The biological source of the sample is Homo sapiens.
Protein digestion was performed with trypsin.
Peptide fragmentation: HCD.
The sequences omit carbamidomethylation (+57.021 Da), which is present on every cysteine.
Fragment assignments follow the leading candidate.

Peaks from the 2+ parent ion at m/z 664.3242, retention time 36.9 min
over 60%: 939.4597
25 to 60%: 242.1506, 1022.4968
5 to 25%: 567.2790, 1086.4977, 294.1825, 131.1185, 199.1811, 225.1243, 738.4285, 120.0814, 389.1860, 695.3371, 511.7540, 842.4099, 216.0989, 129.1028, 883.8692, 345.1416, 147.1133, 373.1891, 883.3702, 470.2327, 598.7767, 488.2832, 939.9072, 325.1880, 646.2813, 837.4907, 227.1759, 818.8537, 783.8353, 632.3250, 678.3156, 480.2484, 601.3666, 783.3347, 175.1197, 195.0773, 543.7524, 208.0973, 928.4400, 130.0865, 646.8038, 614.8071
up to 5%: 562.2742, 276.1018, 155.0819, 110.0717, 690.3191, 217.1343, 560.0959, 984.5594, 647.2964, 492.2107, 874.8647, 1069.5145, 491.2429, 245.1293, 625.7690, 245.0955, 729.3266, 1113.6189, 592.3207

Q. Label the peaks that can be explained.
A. 147.1133 [y1], 294.1825 [y2], 480.2484 [y4], 567.2790 [y5], 695.3371 [y6], 842.4099 [y7], 939.4597 [y8], 470.2327 [y8^2+], 1086.4977 [y9], 543.7524 [y9^2+], 242.1506 [b2], 389.1860 [b3], 129.1028 [y1-H2O], 130.0865 [y1-NH3], 678.3156 [y6-NH3], 1022.4968 [y9-CH4SO], 511.7540 [y9-CH4SO^2+], 598.7767 [y10-H2O^2+], 225.1243 [b2-NH3], 325.1880 [b3-CH4SO], 632.3250 [precursor-CH4SO^2+], 217.1343 [int. PF-CO], 245.0955 [int. M[Oxidation]P], 245.1293 [int. PF], 276.1018 [int. QM[Oxidation]], 373.1891 [int. PFQ], 646.2813 [int. PFQSGE], 120.0814 [F immonium]

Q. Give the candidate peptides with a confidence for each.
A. LQM[Oxidation]PFQSGEFK
Chance of being right: 99%
Another precursor seems to contribute: TNEFVHINNLK [z=2] - 216.0989 [b2], 345.1416 [b3], 488.2832 [y4], 492.2107 [b4], 601.3666 [y5], 738.4285 [y6], 837.4907 [y7], 984.5594 [y8], 1069.5145 [b9]